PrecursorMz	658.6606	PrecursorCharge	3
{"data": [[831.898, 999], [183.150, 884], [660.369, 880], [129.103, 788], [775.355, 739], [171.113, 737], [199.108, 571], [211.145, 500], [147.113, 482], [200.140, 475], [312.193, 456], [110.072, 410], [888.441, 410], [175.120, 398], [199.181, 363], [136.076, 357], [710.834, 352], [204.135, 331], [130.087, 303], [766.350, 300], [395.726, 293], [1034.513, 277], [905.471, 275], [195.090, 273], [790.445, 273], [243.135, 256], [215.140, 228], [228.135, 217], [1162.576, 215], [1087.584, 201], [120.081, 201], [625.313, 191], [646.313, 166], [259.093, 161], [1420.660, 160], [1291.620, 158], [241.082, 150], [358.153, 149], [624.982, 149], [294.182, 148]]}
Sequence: TPIIEEEQEDLRESTGK [99%]
Molecular formula: C82H136N22O34
Monoisotopic mass: 1972.9589 Da
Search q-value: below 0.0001
Order not shown by the fragments: L11-T15
Ions assigned: {"y1-H2O": 129.103, "y1-NH3": 130.087, "y1": 147.113, "a2": 171.113, "int(PI-CO)": 183.150, "b2": 199.108, "y2": 204.135, "int(PI)": 211.145, "int(IE-CO)": 215.140, "int(EE-H2O)": 241.082, "int(IE)": 243.135, "int(EE)": 259.093, "b3-H2O": 294.182, "b3": 312.193, "y7++": 395.726, "y16+++": 624.982, "y16+++ isotope": 625.313, "y11++": 646.313, "y12++": 710.834, "y13-H2O++": 766.350, "y13++": 775.355, "y7": 790.445, "y14++": 831.898, "y15++": 888.441, "y8": 905.471, "y9": 1034.513, "y10": 1162.576, "y11": 1291.620, "y12": 1420.660}

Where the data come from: Protease: trypsin. The fragmentation method was HCD.